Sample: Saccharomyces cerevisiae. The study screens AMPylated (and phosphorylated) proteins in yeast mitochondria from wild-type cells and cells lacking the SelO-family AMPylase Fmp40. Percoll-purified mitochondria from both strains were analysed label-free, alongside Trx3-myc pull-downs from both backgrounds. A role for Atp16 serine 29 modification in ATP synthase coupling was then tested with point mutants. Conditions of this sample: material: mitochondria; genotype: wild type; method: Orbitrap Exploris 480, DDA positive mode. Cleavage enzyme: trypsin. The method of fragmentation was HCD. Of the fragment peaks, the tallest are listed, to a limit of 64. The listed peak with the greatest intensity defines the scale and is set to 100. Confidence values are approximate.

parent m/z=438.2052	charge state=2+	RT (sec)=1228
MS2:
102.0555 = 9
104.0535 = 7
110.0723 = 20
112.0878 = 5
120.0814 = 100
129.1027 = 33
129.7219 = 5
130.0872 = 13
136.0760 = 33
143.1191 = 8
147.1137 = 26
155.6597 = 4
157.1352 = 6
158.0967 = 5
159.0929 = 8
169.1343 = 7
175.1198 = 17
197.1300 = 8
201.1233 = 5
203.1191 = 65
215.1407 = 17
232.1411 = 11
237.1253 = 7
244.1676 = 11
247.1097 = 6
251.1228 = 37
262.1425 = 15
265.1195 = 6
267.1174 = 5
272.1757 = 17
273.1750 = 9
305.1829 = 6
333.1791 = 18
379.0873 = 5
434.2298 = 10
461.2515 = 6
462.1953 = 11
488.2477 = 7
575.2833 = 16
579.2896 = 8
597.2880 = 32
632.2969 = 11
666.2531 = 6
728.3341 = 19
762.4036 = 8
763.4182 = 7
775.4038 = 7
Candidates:
1. FMYTADK [0.99]
Modified residues: none
Chemical formula: C40H58N8O12S
Monoisotopic mass: 874.3895 Da
Share of listed intensity explained: 53%
Cleavages seen: 6 of 6
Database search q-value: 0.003
Species: Saccharomyces cerevisiae
Neutral mass: 874.396 Da
Residues the ladder does not order: none
Explained peaks:
120.0814 → imm. F
251.1228 → a2
129.1027 → y1-H2O
136.0760 → imm. Y
597.2880 → y5
147.1137 → y1
728.3341 → y6
333.1791 → y3
262.1425 → y2
130.0872 → y1-NH3
434.2298 → y4
579.2896 → y5-H2O
104.0535 → imm. M
237.1253 → int(YT-CO)
247.1097 → int(YT-H2O)
265.1195 → int(YT)